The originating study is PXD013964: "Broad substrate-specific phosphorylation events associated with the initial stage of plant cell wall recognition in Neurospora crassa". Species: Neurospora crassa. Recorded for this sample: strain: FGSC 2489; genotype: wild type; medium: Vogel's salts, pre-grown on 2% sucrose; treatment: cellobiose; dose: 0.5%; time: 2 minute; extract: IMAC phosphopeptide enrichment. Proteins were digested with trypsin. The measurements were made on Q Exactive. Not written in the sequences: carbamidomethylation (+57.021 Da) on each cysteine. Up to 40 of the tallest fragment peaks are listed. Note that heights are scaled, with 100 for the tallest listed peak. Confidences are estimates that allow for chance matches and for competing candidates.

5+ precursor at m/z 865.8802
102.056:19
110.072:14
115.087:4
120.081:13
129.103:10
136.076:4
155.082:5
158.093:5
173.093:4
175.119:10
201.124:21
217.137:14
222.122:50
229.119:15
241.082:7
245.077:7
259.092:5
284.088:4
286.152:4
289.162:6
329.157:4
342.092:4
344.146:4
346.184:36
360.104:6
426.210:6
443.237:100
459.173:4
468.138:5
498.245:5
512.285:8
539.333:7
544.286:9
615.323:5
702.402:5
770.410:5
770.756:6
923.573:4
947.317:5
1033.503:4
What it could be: unidentified